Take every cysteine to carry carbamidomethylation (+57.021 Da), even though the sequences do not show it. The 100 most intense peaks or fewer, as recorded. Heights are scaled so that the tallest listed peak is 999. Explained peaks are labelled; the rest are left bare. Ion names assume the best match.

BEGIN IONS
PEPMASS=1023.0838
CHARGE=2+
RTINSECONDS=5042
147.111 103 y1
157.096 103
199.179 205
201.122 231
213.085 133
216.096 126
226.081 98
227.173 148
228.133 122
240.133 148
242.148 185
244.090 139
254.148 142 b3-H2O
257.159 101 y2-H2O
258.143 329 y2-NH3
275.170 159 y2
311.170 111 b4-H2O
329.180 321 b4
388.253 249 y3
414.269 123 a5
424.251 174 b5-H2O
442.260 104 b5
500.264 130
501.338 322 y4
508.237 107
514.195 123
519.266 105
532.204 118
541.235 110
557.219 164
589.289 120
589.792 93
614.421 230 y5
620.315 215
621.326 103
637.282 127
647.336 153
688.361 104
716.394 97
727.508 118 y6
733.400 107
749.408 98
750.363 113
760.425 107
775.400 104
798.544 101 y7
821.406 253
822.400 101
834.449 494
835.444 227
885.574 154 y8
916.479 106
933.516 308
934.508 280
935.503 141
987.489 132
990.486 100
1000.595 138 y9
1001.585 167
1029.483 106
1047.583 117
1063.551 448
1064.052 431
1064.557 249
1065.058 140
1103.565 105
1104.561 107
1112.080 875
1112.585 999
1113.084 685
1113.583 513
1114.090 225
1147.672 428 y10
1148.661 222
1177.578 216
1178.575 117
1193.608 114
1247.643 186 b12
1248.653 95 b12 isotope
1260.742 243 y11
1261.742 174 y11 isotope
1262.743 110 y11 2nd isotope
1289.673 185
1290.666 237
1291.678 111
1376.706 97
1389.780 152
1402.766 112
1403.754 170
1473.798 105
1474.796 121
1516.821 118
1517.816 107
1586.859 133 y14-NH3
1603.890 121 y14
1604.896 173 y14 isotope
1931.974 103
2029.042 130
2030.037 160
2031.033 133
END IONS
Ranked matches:
1. ATVGLSQQLFDSALLLLQK (firm, 99%)
Mods: none; Chemical formula: C93H157N23O28; Bonds covered: 13 of 18; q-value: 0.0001; Precursor neutral mass: 2044.153 Da

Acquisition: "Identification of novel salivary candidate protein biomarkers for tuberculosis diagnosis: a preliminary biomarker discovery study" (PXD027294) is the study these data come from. Source organism: Homo sapiens. Recorded for this sample: material: saliva. The peptides come from proteins digested with trypsin. Spectra from Q Exactive, fragmentation method HCD.